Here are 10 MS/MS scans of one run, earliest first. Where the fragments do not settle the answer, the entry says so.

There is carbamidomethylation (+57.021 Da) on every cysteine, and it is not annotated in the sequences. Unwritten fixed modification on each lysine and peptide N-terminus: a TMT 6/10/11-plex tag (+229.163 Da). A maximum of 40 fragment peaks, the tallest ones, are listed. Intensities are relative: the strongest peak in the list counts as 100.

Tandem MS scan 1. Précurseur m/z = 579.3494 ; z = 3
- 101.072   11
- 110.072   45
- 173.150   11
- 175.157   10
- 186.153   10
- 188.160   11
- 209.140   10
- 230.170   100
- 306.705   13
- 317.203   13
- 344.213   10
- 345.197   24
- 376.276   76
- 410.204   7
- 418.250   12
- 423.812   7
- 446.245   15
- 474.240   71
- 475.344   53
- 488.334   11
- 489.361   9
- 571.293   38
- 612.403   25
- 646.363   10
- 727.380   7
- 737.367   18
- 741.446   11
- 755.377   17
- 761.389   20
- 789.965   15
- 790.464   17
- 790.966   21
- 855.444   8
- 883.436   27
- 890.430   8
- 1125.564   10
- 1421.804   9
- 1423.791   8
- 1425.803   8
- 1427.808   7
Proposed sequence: STVEDEKLK (prob. 99%)
Marked peaks:
- 101.072   11 unassigned
- 110.072   45 unassigned
- 173.150   11 unassigned
- 175.157   10 unassigned
- 186.153   10 unassigned
- 188.160   11 unassigned
- 209.140   10 unassigned
- 230.170   100 whole tag
- 306.705   13 unassigned
- 317.203   13 b1+
- 344.213   10 unassigned
- 345.197   24 unassigned
- 376.276   76 y1+
- 410.204   7 unassigned
- 418.250   12 b2+
- 423.812   7 y3++
- 446.245   15 unassigned
- 474.240   71 unassigned
- 475.344   53 unassigned
- 488.334   11 y4++
- 489.361   9 y2+
- 571.293   38 unassigned
- 612.403   25 unassigned
- 646.363   10 b4+
- 727.380   7 unassigned
- 737.367   18 unassigned
- 741.446   11 unassigned
- 755.377   17 unassigned
- 761.389   20 b5+
- 789.965   15 unassigned
- 790.464   17 unassigned
- 790.966   21 unassigned
- 855.444   8 unassigned
- 883.436   27 unassigned
- 890.430   8 b6+
- 1125.564   10 unassigned
- 1421.804   9 unassigned
- 1423.791   8 unassigned
- 1425.803   8 unassigned
- 1427.808   7 unassigned

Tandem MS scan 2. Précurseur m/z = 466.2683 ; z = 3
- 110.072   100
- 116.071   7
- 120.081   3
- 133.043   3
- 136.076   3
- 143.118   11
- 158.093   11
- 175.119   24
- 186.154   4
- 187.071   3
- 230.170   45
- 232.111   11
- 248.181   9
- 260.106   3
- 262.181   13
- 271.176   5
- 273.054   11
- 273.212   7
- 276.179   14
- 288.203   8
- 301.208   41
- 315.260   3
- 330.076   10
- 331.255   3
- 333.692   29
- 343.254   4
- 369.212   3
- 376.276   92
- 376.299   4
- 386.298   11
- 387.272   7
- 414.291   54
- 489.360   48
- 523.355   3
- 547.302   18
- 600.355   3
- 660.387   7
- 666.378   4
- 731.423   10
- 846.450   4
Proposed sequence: ALHDALCVIR (prob. 99%)
Marked peaks:
- 110.072   100 imm. H
- 116.071   7 unassigned
- 120.081   3 unassigned
- 133.043   3 imm. C(cam)
- 136.076   3 unassigned
- 143.118   11 unassigned
- 158.093   11 y1-NH3+
- 175.119   24 y1+
- 186.154   4 unassigned
- 187.071   3 int(DA)
- 230.170   45 whole tag
- 232.111   11 int(CV-CO)
- 248.181   9 unassigned
- 260.106   3 int(CV)
- 262.181   13 unassigned
- 271.176   5 y2-NH3+
- 273.054   11 unassigned
- 273.212   7 a1+
- 276.179   14 b3++
- 288.203   8 y2+
- 301.208   41 b1+
- 315.260   3 unassigned
- 330.076   10 unassigned
- 331.255   3 unassigned
- 333.692   29 b4++
- 343.254   4 unassigned
- 369.212   3 b5++
- 376.276   92 unassigned
- 376.299   4 unassigned
- 386.298   11 a2+
- 387.272   7 y3+
- 414.291   54 b2+
- 489.360   48 unassigned
- 523.355   3 a3+
- 547.302   18 y4+
- 600.355   3 unassigned
- 660.387   7 y5+
- 666.378   4 b4+
- 731.423   10 y6+
- 846.450   4 y7+

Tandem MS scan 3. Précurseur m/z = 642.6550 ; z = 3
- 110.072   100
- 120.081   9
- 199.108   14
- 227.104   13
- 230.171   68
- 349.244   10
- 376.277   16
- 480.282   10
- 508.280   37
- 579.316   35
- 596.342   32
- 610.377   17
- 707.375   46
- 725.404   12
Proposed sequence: FMAQHPEMDFSK (prob. 99%)
Marked peaks:
- 110.072   100 imm. H
- 120.081   9 imm. F
- 199.108   14 int(PE-CO)
- 227.104   13 int(PE)
- 230.171   68 whole tag
- 349.244   10 a1+
- 376.277   16 y1+
- 480.282   10 a2+
- 508.280   37 b2+
- 579.316   35 b3+
- 596.342   32 unassigned
- 610.377   17 y3+
- 707.375   46 b4+
- 725.404   12 y4+

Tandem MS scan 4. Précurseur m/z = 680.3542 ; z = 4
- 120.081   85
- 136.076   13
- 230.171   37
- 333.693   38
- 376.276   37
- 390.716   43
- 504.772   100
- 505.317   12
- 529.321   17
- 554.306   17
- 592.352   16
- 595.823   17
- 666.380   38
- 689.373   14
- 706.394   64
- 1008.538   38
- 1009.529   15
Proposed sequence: LGEHNIDVTEGTEQFINSEK (prob. 90%)
Marked peaks:
- 120.081   85 imm. F
- 136.076   13 unassigned
- 230.171   37 whole tag
- 333.693   38 b4++
- 376.276   37 y1+
- 390.716   43 b5++
- 504.772   100 b7++
- 505.317   12 y2+
- 529.321   17 b3+
- 554.306   17 b8++
- 592.352   16 y3+
- 595.823   17 b9-H2O++
- 666.380   38 b4+
- 689.373   14 y4-NH3+
- 706.394   64 y4+
- 1008.538   38 b7+
- 1009.529   15 unassigned

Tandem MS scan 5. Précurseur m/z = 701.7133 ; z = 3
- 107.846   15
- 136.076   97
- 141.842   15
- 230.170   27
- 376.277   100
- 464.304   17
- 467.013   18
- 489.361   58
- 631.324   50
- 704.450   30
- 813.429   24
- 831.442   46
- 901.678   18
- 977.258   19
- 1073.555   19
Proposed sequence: ENGTVTIEYYSQLK (prob. 90%)
Marked peaks:
- 107.846   15 unassigned
- 136.076   97 imm. Y
- 141.842   15 unassigned
- 230.170   27 whole tag
- 376.277   100 y1+
- 464.304   17 unassigned
- 467.013   18 unassigned
- 489.361   58 y2+
- 631.324   50 b4+
- 704.450   30 y4+
- 813.429   24 b6-H2O+
- 831.442   46 b6+
- 901.678   18 unassigned
- 977.258   19 unassigned
- 1073.555   19 unassigned

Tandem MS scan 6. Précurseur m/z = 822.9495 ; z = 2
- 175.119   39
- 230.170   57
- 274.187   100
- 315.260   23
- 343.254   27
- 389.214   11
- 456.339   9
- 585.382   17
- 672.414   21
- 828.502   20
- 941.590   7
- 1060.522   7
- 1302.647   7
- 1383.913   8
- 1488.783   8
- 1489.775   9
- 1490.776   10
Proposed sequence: ILESVGIEADDVR (prob. 99%)
Marked peaks:
- 175.119   39 y1+
- 230.170   57 whole tag
- 274.187   100 y2+
- 315.260   23 a1+
- 343.254   27 b1+
- 389.214   11 y3+
- 456.339   9 b2+
- 585.382   17 b3+
- 672.414   21 b4+
- 828.502   20 b6+
- 941.590   7 b7+
- 1060.522   7 y10+
- 1302.647   7 y12+
- 1383.913   8 unassigned
- 1488.783   8 unassigned
- 1489.775   9 unassigned
- 1490.776   10 unassigned

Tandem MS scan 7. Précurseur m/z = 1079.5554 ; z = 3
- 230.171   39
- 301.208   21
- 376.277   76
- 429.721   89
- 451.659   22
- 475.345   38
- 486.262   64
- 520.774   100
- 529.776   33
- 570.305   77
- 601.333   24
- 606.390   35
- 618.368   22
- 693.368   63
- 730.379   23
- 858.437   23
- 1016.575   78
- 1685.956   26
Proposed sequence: AYHEQLSVVEITNACFEPANQMVK (prob. 90%)
Marked peaks:
- 230.171   39 whole tag
- 301.208   21 b1+
- 376.277   76 y1+
- 429.721   89 b5++
- 451.659   22 unassigned
- 475.345   38 y2+
- 486.262   64 b6++
- 520.774   100 b7-H2O++
- 529.776   33 b7++
- 570.305   77 b8-H2O++
- 601.333   24 b3+
- 606.390   35 y3+
- 618.368   22 unassigned
- 693.368   63 b10++
- 730.379   23 b4+
- 858.437   23 b5+
- 1016.575   78 y7+
- 1685.956   26 unassigned

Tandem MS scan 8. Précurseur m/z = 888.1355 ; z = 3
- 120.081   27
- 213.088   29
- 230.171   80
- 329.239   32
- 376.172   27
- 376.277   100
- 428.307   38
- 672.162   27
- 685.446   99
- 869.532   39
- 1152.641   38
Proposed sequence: VVVSAPSPDAPMFVM(ox)GVNQDK (prob. 65%); or VVVSAPSPDAPM(ox)FVMGVNQDK (prob. 25%)
Marked peaks (top candidate):
- 120.081   27 imm. F
- 213.088   29 int(PD)
- 230.171   80 whole tag
- 329.239   32 b1+
- 376.172   27 int(PMF)
- 376.277   100 y1+
- 428.307   38 b2+
- 672.162   27 unassigned
- 685.446   99 b5+
- 869.532   39 b7+
- 1152.641   38 b10+

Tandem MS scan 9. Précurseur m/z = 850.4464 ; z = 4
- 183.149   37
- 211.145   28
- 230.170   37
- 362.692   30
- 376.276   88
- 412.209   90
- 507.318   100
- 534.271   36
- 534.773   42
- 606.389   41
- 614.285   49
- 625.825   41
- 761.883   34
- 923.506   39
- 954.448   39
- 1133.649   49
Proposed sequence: HCPQAMICIISNPVNSTIPITSEVMK (prob. 90%)
Marked peaks:
- 183.149   37 int(IP-CO)
- 211.145   28 int(IP)
- 230.170   37 whole tag
- 362.692   30 unassigned
- 376.276   88 y1+
- 412.209   90 b5++
- 507.318   100 y2+
- 534.271   36 b7++
- 534.773   42 b7++ iso1
- 606.389   41 y3+
- 614.285   49 b8++
- 625.825   41 unassigned
- 761.883   34 b11-H2O++
- 923.506   39 y6+
- 954.448   39 b6+
- 1133.649   49 y8+

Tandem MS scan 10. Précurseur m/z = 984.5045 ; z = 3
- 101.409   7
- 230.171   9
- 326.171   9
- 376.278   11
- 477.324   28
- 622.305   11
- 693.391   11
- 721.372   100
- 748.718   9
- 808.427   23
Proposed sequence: DNYVPEVSALDQEIIEVDTDTK (prob. 90%)
Marked peaks:
- 101.409   7 unassigned
- 230.171   9 whole tag
- 326.171   9 int(VPE)
- 376.278   11 y1+
- 477.324   28 y2+
- 622.305   11 b3+
- 693.391   11 unassigned
- 721.372   100 b4+
- 748.718   9 unassigned
- 808.427   23 y5+

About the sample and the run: The biological source of the sample is Danio rerio. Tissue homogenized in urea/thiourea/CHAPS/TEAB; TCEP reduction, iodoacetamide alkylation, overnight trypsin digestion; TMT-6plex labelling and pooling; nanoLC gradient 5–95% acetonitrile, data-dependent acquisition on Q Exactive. Experimental condition: material: testis; time: 21 days exposure. Proteins were cut into peptides with trypsin. The experiment used Q Exactive as its mass spectrometer.